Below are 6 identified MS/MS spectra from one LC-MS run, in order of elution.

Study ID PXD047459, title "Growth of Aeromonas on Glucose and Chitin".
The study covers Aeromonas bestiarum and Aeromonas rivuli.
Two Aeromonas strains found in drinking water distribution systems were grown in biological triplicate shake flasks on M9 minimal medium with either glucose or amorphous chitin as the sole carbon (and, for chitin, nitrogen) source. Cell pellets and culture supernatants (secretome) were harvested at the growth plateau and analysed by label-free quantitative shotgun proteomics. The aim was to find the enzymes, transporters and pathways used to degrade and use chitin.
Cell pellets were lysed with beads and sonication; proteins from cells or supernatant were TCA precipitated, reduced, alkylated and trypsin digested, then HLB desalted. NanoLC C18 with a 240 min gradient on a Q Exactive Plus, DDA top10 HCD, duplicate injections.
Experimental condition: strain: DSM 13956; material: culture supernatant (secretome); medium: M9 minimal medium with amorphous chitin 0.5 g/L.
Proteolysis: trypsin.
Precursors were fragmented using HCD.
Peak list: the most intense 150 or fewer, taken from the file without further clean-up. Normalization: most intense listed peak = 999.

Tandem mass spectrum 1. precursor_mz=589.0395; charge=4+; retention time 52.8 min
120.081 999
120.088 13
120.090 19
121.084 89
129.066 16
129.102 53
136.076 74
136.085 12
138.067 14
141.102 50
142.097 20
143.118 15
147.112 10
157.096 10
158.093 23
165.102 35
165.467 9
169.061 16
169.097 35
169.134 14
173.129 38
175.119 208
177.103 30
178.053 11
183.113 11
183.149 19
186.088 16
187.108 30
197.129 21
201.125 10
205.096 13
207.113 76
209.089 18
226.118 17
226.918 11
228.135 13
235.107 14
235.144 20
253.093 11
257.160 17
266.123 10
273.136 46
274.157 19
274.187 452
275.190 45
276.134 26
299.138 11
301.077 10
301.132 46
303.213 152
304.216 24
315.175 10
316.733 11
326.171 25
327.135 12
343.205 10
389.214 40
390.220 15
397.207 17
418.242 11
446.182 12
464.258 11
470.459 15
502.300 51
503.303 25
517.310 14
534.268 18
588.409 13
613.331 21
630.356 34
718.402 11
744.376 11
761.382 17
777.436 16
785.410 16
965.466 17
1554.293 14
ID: HYYVVGAHVSFQGFEDVDKR, highly likely
Calculated monoisotopic mass: 2352.1287 Da
Backbone bonds with an ion: 7 of 19
Labelled peaks: y1 +R at 175.119, y2 +K at 303.213, y3 +D at 418.242, y4 +V at 517.310, y6 +ED at 761.382, y8 +GF at 965.466, b2 +HY at 301.132, y1-NH3 at 158.093, b3-H2O at 446.182, a2 at 273.136, internal-GA at 129.066, internal-VG-CO at 129.102, internal-VG at 157.096, internal-VS-H2O at 169.097, internal-GF-CO at 177.103, internal-QG at 186.088, internal-VS at 187.108, internal-GF at 205.096, internal-SF-CO at 207.113, internal-VGA at 228.135, internal-SF at 235.107, internal-GAH at 266.123, internal-FQ at 276.134, internal-YY-CO at 299.138, internal-YY at 327.135, F immonium at 120.081, Y immonium at 136.076, F immonium isotope at 121.084, y2 isotope at 304.216

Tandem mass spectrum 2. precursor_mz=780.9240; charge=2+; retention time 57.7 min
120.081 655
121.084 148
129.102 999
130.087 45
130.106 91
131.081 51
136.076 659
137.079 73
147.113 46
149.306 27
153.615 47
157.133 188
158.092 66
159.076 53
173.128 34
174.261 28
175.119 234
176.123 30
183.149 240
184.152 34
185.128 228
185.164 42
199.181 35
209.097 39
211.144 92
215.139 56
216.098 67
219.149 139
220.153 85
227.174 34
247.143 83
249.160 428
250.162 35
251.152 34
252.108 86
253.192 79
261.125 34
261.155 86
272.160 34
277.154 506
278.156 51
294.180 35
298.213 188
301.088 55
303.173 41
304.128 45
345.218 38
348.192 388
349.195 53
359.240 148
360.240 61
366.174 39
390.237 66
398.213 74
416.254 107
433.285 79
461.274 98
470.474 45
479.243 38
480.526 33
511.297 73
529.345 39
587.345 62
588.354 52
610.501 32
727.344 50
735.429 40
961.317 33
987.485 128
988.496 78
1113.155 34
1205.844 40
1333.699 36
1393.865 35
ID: YLALLPYTDLHNK, almost certain
Calculated monoisotopic mass: 1559.8348 Da
Backbone bonds with an ion: 8 of 12
Labelled peaks: y1 +K at 147.113, y2 +N at 261.155, y3 +H at 398.213, y4 +L at 511.297, y8 at 987.485, b2 +YL at 277.154, b3 +A at 348.192, b4 +L at 461.274, y1-H2O at 129.102, y1-NH3 at 130.087, a2 at 249.160, internal-LAL at 298.213, internal-DLH at 366.174, internal-PYTDLH at 727.344, Y immonium at 136.076, y1-H2O isotope at 130.106, Y immonium isotope at 137.079, a2 isotope at 250.162, b2 isotope at 278.156, b3 isotope at 349.195, y8 isotope at 988.496

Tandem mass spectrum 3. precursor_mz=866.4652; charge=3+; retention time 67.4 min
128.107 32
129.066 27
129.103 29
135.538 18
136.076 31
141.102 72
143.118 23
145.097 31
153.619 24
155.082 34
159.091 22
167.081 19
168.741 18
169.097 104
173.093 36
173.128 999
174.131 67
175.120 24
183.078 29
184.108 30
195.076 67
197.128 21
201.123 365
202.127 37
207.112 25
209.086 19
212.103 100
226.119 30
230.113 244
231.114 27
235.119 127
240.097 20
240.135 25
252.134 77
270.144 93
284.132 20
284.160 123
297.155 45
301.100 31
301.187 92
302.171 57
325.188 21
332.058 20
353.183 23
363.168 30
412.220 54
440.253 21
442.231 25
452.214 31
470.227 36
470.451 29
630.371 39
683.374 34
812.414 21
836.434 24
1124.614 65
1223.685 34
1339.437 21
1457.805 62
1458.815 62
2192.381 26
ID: SLTQPATAEAGLPHVAFYLNVNRK, highly likely
Calculated monoisotopic mass: 2596.3762 Da
Backbone bonds with an ion: 6 of 23
Labelled peaks: y5 at 630.371, y9 at 1124.614, y10 +V at 1223.685, y12 +PH at 1457.805, b2 +SL at 201.123, b3 +T at 302.171, y1-H2O at 129.103, b3-H2O at 284.160, b4-H2O at 412.220, a2 at 173.128, internal-AG at 129.066, internal-PA-CO at 141.102, internal-AT-CO at 145.097, internal-AT-H2O at 155.082, internal-PA at 169.097, internal-AT at 173.093, internal-TQ-H2O at 212.103, internal-QP at 226.119, internal-TQ at 230.113, internal-PH at 235.119, internal-PAT-H2O at 252.134, internal-PAT at 270.144, internal-QPA at 297.155, internal-LTQP at 440.253, internal-PATAE at 470.227, Y immonium at 136.076, a2 isotope at 174.131, b2 isotope at 202.127, internal-TQ isotope at 231.114, y12 isotope at 1458.815

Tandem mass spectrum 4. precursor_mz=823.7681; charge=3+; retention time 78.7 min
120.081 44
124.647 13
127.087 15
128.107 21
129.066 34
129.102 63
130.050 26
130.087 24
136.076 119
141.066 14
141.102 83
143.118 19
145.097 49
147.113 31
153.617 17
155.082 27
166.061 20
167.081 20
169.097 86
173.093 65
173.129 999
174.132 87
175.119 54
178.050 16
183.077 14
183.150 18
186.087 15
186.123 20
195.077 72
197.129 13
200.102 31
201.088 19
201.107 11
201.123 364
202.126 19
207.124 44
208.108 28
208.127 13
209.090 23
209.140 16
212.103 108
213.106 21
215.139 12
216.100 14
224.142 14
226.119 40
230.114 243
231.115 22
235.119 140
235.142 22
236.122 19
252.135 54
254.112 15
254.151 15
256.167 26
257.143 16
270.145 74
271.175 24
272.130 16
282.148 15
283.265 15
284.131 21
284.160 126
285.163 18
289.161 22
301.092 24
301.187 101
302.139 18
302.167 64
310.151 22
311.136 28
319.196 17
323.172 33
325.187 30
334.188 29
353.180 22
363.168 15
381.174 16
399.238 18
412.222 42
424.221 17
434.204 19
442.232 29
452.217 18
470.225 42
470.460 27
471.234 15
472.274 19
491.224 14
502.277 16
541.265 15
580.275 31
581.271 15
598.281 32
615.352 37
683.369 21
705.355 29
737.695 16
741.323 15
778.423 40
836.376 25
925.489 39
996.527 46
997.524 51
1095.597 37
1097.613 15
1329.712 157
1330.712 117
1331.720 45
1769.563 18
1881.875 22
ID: SLTQPATAEAGLPHVAFYLNVNR, almost certain
Calculated monoisotopic mass: 2468.2812 Da
Backbone bonds with an ion: 11 of 22
Labelled peaks: y1 +R at 175.119, y2 +N at 289.161, y4 +NV at 502.277, y5 +L at 615.352, y6 +Y at 778.423, y7 +F at 925.489, y8 +A at 996.527, y9 +V at 1095.597, y11 +PH at 1329.712, b2 +SL at 201.123, b3 +T at 302.167, y2-NH3 at 272.130, b3-H2O at 284.160, b4-H2O at 412.222, a2 at 173.129, internal-AG at 129.066, internal-PA-CO at 141.102, internal-AT-CO at 145.097, internal-AT-H2O at 155.082, internal-PA at 169.097, internal-AT at 173.093, internal-AE-H2O at 183.077, internal-LT-H2O at 197.129, internal-AE at 201.088, internal-PH-CO at 207.124, internal-TQ-H2O at 212.103, internal-LT at 215.139, internal-QP at 226.119, internal-TQ at 230.114, internal-PH at 235.119, internal-PAT-H2O at 252.135, internal-PAT at 270.145, internal-PHV at 334.188, internal-FYL at 424.221, internal-PATAE at 470.225, internal-PATAEA at 541.265, F immonium at 120.081, Y immonium at 136.076, a2 isotope at 174.132, b2 isotope at 202.126, internal-PH-CO isotope at 208.127, internal-TQ-H2O isotope at 213.106, internal-TQ isotope at 231.115, internal-PH isotope at 236.122, b3-H2O isotope at 285.163, y8 isotope at 997.524, y11 isotope at 1330.712, y11 2nd isotope at 1331.720

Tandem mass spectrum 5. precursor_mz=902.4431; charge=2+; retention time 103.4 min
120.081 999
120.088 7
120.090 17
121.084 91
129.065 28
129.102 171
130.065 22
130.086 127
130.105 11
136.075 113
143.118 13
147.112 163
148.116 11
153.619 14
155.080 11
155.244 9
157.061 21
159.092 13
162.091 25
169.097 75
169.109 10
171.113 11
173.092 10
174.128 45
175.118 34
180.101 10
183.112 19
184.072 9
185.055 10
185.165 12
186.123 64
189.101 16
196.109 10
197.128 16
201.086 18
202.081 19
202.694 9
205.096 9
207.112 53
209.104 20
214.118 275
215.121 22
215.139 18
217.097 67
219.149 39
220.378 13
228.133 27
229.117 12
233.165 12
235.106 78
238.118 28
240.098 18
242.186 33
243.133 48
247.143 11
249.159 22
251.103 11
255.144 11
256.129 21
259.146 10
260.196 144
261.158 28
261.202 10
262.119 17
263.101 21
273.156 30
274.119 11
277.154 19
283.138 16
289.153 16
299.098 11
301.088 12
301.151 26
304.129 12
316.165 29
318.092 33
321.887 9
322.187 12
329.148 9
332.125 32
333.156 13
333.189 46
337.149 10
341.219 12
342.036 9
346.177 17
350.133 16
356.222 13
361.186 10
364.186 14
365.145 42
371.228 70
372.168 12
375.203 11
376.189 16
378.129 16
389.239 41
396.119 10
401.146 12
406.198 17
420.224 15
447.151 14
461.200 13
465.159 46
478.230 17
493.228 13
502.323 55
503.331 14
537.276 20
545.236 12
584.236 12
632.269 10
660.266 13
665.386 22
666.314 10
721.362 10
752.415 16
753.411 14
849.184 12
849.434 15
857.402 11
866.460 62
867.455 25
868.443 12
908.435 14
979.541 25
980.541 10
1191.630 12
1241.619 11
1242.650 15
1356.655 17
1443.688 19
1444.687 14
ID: GGVFSDDFINSYLELK, almost certain
Calculated monoisotopic mass: 1802.8727 Da
Backbone bonds with an ion: 11 of 15
Labelled peaks: y1 +K at 147.112, y2 +L at 260.196, y3 +E at 389.239, y4 +L at 502.323, y5 +Y at 665.386, y6 +S at 752.415, y7 +N at 866.460, y8 +I at 979.541, y11 +DDF at 1356.655, y12 +S at 1443.688, b3 +GGV at 214.118, b4 +F at 361.186, y1-H2O at 129.102, y1-NH3 at 130.086, y2-H2O at 242.186, y3-H2O at 371.228, y7-NH3 at 849.434, b3-H2O at 196.109, b6-H2O at 545.236, b7-H2O at 660.266, a3 at 186.123, a4 at 333.189, internal-NS-H2O at 184.072, internal-NS at 202.081, internal-FS-CO at 207.112, internal-LE-CO at 215.139, internal-FS-H2O at 217.097, internal-VF-CO at 219.149, internal-IN at 228.133, internal-FI-CO at 233.165, internal-FS at 235.106, internal-LE at 243.133, internal-VF at 247.143, internal-YL-CO at 249.159, internal-SY at 251.103, internal-FI at 261.158, internal-DF at 263.101, internal-YL at 277.154, internal-SDD at 318.092, internal-FSD-H2O at 332.125, internal-SYL-H2O at 346.177, internal-FSD at 350.133, internal-SYL at 364.186, internal-NSY at 365.145, internal-FIN at 375.203, internal-DFI at 376.189, internal-DDF at 378.129, internal-YLE at 406.198, internal-FSDD at 465.159, internal-INSY at 478.230, internal-SYLE at 493.228, F immonium at 120.081, Y immonium at 136.075, F immonium isotope at 121.084, y1-H2O isotope at 130.105, y1 isotope at 148.116, b3 isotope at 215.121, y2 isotope at 261.202, y4 isotope at 503.331, y8 isotope at 980.541, y12 isotope at 1444.687

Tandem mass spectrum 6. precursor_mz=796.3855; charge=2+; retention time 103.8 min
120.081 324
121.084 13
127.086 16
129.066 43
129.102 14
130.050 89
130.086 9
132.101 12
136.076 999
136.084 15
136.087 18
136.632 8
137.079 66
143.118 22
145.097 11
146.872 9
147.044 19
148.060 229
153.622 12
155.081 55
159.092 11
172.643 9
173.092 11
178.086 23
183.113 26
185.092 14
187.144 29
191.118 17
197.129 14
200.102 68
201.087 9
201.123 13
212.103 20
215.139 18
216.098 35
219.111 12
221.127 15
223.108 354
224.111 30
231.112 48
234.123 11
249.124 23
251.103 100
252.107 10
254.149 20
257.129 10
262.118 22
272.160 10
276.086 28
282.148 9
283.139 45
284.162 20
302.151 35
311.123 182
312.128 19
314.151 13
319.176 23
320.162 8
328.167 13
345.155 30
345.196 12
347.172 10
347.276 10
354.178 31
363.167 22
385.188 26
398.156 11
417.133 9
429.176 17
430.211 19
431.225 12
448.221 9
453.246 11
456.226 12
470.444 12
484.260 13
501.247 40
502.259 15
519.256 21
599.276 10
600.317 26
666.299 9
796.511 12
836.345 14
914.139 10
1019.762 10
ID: AGAFTAVTNFTLSYE, highly likely
Calculated monoisotopic mass: 1590.7566 Da
Backbone bonds with an ion: 8 of 14
Labelled peaks: y1 +E at 148.060, y2 +Y at 311.123, y3 +S at 398.156, b2 +AG at 129.066, b3 +A at 200.102, b4 +F at 347.172, b5 +T at 448.221, b6 +A at 519.256, y1-H2O at 130.050, b5-H2O at 430.211, b6-H2O at 501.247, b7-H2O at 600.317, a4 at 319.176, internal-TA-CO at 145.097, internal-TA-H2O at 155.081, internal-TA at 173.092, internal-VT-H2O at 183.113, internal-TL-CO at 187.144, internal-AF-CO at 191.118, internal-TL-H2O at 197.129, internal-VT at 201.123, internal-TL at 215.139, internal-TN at 216.098, internal-AF at 219.111, internal-FT-CO at 221.127, internal-SY-CO at 223.108, internal-FT-H2O at 231.112, internal-NF-CO at 234.123, internal-FT at 249.124, internal-SY at 251.103, internal-TAV-H2O at 254.149, internal-NF at 262.118, internal-TAV at 272.160, internal-AFT-H2O at 302.151, internal-AFT at 320.162, internal-TNF-H2O at 345.155, internal-TNF at 363.167, F immonium at 120.081, Y immonium at 136.076, F immonium isotope at 121.084, internal-SY-CO isotope at 224.111, internal-SY isotope at 252.107, y2 isotope at 312.128